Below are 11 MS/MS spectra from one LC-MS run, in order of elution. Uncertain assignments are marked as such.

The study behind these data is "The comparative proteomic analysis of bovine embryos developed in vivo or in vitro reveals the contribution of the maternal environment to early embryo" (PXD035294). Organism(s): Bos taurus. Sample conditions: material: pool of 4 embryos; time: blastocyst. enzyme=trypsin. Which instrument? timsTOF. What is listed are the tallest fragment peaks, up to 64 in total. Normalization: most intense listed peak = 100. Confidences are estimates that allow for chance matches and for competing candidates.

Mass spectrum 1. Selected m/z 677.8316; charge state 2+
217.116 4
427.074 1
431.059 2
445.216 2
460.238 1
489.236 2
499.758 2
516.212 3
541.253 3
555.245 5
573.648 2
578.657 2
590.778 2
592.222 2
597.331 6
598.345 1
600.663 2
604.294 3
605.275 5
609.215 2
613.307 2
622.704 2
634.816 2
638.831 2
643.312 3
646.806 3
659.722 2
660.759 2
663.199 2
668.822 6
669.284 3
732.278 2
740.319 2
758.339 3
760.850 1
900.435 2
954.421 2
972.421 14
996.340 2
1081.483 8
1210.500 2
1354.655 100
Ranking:
1. (pyro)-QHLHQMWHVR (0.90)
Molecular formula: C61H87N21O13S | Bonds covered: 3 of 9 | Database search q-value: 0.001 | Order taken from the database: Q1-M6, W7-H8
Peak assignments:
m/z 597.331: y4
m/z 758.339: b6
m/z 1081.483: b8
m/z 541.253: b8²⁺
m/z 590.778: b9²⁺
m/z 740.319: b6-H2O
m/z 668.822: precursor-H2O²⁺
m/z 1354.655: precursor

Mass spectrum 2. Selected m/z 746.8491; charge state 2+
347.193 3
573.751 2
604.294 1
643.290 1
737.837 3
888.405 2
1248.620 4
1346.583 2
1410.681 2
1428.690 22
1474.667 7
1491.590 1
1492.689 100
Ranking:
1. EDIERM(ox)VQEAEK (0.90)
Molecular formula: C60H101N17O25S | Bonds covered: 4 of 11 | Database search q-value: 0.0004 | Organism: Bos taurus | Order taken from the database: E1-D2, I3-V7, Q8-E9, A10-E11
Peak assignments:
m/z 347.193: y3
m/z 604.294: y5
m/z 1248.620: y10
m/z 573.751: b9²⁺
m/z 1346.583: b11
m/z 737.837: precursor-H2O²⁺
m/z 1492.689: precursor

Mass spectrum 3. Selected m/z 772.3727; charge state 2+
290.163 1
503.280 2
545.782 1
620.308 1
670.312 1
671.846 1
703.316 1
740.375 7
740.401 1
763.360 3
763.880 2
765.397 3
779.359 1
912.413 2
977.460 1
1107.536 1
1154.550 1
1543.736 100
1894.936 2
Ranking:
1. HGLETQVM(ox)ELQDK (0.90)
Molecular formula: C64H106N18O24S | Bonds covered: 5 of 12 | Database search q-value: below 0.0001 | Organism: Bos taurus | Order taken from the database: H1-E4, T5-V7, Q11-K13
Peak assignments:
m/z 503.280: y4
m/z 779.359: y6
m/z 1107.536: y9
m/z 765.397: b7
m/z 912.413: b8
m/z 1154.550: b10
m/z 290.163: b3-H2O
m/z 740.375: precursor-CH4SO²⁺
m/z 763.360: precursor-H2O²⁺
m/z 1543.736: precursor

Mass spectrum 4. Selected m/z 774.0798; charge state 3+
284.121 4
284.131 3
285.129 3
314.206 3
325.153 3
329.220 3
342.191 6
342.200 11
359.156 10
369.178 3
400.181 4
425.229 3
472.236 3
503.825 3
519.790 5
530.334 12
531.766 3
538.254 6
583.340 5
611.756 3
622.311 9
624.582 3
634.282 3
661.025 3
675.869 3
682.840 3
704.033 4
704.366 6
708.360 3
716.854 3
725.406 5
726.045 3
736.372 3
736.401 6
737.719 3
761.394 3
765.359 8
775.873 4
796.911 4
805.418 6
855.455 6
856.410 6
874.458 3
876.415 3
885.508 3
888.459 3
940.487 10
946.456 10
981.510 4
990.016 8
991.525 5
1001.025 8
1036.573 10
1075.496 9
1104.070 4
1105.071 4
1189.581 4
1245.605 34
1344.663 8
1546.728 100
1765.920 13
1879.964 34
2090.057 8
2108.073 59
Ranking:
1. IVEVNGVC(cam)VEGKPHGEVVSAIK (0.90)
Molecular formula: C101H170N28O32S | Bonds covered: 9 of 21 | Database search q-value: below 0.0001 | Order taken from the database: G6-V7, E10-K12, P13-K22
Peak assignments:
m/z 1036.573: y10
m/z 675.869: y13²⁺
m/z 725.406: y14²⁺
m/z 805.418: y15²⁺
m/z 1765.920: y17
m/z 1879.964: y18
m/z 940.487: y18²⁺
m/z 990.016: y19²⁺
m/z 2108.073: y20
m/z 1104.070: y21²⁺
m/z 342.200: b3
m/z 796.911: y15-NH3²⁺
m/z 874.458: y17-H2O²⁺
m/z 981.510: y19-NH3²⁺
m/z 2090.057: y20-H2O
m/z 682.840: b13-NH3²⁺
m/z 314.206: a3
m/z 400.181: internal-EVNG

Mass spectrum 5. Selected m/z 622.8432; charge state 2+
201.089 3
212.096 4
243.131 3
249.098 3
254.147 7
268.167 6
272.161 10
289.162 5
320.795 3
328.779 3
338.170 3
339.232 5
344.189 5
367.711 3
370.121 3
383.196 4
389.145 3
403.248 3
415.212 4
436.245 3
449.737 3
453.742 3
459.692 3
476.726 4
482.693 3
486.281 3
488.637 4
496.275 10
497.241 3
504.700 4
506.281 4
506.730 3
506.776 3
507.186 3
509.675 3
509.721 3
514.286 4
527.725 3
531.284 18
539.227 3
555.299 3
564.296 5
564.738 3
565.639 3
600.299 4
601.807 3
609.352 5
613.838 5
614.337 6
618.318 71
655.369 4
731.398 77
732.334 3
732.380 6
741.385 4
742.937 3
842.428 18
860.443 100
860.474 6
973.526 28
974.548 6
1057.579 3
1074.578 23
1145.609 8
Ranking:
1. AVAMVMKEIPR (0.60)
2. something else (0.40)
Peak assignments:
m/z 1074.578: y9
m/z 731.398: b7
m/z 860.443: b8
m/z 973.526: b9
m/z 842.428: b8-H2O
m/z 613.838: precursor-H2O²⁺
m/z 614.337: precursor-NH3²⁺

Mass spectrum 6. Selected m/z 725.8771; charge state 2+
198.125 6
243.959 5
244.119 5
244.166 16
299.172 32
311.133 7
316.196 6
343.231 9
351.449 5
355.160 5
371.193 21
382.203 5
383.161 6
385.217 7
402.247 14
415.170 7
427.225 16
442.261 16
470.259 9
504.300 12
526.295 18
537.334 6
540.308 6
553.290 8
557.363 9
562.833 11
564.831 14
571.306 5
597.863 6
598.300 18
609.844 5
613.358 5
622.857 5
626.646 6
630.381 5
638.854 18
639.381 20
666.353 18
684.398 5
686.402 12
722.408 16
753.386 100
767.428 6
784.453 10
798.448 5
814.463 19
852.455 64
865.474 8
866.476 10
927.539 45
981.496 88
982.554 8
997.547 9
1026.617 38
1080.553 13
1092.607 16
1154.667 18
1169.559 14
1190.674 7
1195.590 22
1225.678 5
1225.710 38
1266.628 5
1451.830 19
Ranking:
1. ALADVEVSYTVQR (0.99)
Molecular formula: C63H103N17O22 | Bonds covered: 8 of 12 | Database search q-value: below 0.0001 | Organism: Bos taurus | Order taken from the database: A1-L2, Y9-T10, V11-R13
Peak assignments:
m/z 402.247: y3
m/z 666.353: y5
m/z 753.386: y6
m/z 852.455: y7
m/z 981.496: y8
m/z 1195.590: y10
m/z 598.300: y10²⁺
m/z 1266.628: y11
m/z 371.193: b4
m/z 470.259: b5
m/z 385.217: y3-NH3
m/z 442.261: a5

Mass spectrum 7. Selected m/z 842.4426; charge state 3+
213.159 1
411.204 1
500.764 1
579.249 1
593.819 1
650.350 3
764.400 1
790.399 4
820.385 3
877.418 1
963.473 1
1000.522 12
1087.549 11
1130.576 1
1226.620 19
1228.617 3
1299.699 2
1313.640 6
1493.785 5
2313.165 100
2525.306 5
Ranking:
1. VIPSQEHLQGPLPEPITNGEIEK (0.90)
Molecular formula: C112H181N29O37 | Bonds covered: 6 of 22 | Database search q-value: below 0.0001 | Organism: Bos taurus | Order taken from the database: V1-I2, P3-Q9, G10-P11, P13-E14, P15-I16, T17-K23
Peak assignments:
m/z 790.399: y7
m/z 1000.522: y9
m/z 500.764: y9²⁺
m/z 1226.620: y11
m/z 1493.785: y14
m/z 2313.165: y21
m/z 213.159: b2
m/z 593.819: b11²⁺
m/z 1299.699: b12
m/z 650.350: b12²⁺
m/z 2525.306: precursor
m/z 579.249: internal-PSQEH

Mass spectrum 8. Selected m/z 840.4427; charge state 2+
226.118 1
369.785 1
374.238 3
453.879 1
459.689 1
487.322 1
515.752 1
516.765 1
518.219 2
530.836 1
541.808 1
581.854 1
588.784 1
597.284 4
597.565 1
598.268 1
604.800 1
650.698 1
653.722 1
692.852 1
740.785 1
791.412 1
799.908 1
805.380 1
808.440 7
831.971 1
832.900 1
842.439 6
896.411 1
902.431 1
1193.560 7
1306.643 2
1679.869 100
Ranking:
1. M(ox)AALDREVQYLLNK (0.90)
Molecular formula: C73H122N20O23S | Bonds covered: 4 of 13 | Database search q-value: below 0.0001 | Organism: Bos taurus | Order taken from the database: M1-V8, L12-K14
Peak assignments:
m/z 374.238: y3
m/z 487.322: y4
m/z 902.431: b8
m/z 515.752: b9²⁺
m/z 1193.560: b10
m/z 597.284: b10²⁺
m/z 1306.643: b11
m/z 226.118: b3-CH4SO
m/z 808.440: precursor-CH4SO²⁺
m/z 1679.869: precursor

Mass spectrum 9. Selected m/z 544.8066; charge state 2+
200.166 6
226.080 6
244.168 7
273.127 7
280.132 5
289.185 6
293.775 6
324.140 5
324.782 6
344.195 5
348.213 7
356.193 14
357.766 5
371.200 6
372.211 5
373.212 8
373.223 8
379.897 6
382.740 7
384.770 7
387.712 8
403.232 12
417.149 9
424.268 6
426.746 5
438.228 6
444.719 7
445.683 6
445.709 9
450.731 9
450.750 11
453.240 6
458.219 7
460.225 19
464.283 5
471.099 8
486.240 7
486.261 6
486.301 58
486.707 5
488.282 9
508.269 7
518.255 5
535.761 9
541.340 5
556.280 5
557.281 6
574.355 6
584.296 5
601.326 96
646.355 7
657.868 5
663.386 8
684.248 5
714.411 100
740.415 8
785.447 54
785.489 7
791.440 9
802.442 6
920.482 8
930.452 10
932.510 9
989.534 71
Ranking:
1. VGFALDLPTR (0.99)
Molecular formula: C50H81N13O14 | Bonds covered: 7 of 9 | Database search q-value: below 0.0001 | Organism: Bos taurus | Order taken from the database: P8-R10
Peak assignments:
m/z 373.212: y3
m/z 486.301: y4
m/z 601.326: y5
m/z 714.411: y6
m/z 785.447: y7
m/z 932.510: y8
m/z 989.534: y9
m/z 488.282: b5
m/z 356.193: y3-NH3
m/z 584.296: y5-NH3
m/z 486.261: y9-H2O²⁺

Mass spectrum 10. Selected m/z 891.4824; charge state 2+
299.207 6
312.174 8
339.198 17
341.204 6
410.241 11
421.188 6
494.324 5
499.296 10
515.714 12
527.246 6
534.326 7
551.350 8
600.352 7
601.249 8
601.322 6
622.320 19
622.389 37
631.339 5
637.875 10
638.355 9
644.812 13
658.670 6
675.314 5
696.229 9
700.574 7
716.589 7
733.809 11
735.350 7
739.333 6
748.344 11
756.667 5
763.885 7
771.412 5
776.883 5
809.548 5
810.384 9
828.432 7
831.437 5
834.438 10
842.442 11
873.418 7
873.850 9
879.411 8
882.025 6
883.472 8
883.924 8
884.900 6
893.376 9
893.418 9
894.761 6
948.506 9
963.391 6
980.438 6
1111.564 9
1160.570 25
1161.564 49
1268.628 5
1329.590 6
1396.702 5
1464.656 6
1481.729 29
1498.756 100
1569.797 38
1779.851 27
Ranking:
1. VLAPLQPDNFSTPVGAR (0.90)
Molecular formula: C80H128N22O24 | Bonds covered: 7 of 16 | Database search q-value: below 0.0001 | Order taken from the database: V1-L2, P4-L5, P7-N9, F10-S11, P13-R17
Peak assignments:
m/z 499.296: y5
m/z 600.352: y6
m/z 834.438: y8
m/z 1160.570: y11
m/z 644.812: y12²⁺
m/z 1498.756: y14
m/z 1569.797: y15
m/z 494.324: b5
m/z 622.389: b6
m/z 948.506: b9
m/z 1481.729: y14-NH3
m/z 776.883: y15-NH3²⁺
m/z 339.198: internal-PLQ
m/z 410.241: internal-APLQ

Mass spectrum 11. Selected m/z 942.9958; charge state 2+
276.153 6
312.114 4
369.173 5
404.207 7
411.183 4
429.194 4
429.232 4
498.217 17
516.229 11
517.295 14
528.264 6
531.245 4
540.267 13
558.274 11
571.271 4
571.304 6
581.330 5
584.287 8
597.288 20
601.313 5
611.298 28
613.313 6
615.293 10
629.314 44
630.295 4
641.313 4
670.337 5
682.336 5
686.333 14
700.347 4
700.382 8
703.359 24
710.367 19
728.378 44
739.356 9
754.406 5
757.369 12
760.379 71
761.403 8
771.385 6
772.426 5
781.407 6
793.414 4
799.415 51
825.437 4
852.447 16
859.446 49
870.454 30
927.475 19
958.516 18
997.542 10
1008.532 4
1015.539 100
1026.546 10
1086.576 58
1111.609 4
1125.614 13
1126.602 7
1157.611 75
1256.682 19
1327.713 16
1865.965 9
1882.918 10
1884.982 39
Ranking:
1. LSVEEAVAAGVVGGELQEK (0.99)
Molecular formula: C81H137N21O30 | Bonds covered: 13 of 18 | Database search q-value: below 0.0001 | Organism: Bos taurus | Order taken from the database: L1-E4, G14-E15, E18-K19
Peak assignments:
m/z 276.153: y2
m/z 404.207: y3
m/z 517.295: y4
m/z 703.359: y6
m/z 760.379: y7
m/z 859.446: y8
m/z 958.516: y9
m/z 1015.539: y10
m/z 1086.576: y11
m/z 1157.611: y12
m/z 1256.682: y13
m/z 1327.713: y14
m/z 429.232: b4
m/z 558.274: b5
m/z 629.314: b6
m/z 728.378: b7
m/z 799.415: b8
m/z 870.454: b9
m/z 927.475: b10
m/z 1026.546: b11
m/z 1125.614: b12
m/z 686.333: y6-NH3
m/z 540.267: b5-H2O
m/z 611.298: b6-H2O
m/z 710.367: b7-H2O
m/z 781.407: b8-H2O
m/z 852.447: b9-H2O
m/z 1008.532: b11-H2O
m/z 601.313: a6
m/z 700.382: a7
m/z 1884.982: precursor
m/z 429.194: internal-VEEA